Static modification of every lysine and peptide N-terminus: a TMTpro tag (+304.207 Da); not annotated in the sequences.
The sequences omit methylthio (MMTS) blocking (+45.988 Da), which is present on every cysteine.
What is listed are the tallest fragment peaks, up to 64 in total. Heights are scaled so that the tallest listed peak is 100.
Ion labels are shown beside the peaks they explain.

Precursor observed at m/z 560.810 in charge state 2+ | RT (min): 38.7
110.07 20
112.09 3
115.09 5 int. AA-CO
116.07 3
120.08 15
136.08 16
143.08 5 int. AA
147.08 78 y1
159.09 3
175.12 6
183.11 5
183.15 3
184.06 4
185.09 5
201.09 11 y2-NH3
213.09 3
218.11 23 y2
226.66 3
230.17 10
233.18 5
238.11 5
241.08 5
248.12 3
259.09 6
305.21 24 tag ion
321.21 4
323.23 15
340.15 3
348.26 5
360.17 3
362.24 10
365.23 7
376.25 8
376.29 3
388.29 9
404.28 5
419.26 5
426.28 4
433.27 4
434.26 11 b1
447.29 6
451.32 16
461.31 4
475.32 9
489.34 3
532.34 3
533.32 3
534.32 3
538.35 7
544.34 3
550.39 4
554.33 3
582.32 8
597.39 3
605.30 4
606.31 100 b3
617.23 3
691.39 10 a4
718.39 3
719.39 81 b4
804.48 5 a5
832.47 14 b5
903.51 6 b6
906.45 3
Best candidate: EGDLIAAQ (98%)
PTMs: only the fixed ones | Chemical formula: C42[13C]7H82N10[15N]2O17 | Cleavages seen: 6 of 7 | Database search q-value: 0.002 | Organism: Homo sapiens | Precursor neutral mass: 1119.605 Da | Peptide ends: one end was not made by the enzyme | Residues whose order the peaks leave open: G2-D3

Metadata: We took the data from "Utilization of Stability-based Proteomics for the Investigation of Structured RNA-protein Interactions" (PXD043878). Species sampled: Homo sapiens. Proteins were cut into peptides with trypsin. Spectra were recorded on Orbitrap Exploris 480 using HCD fragmentation.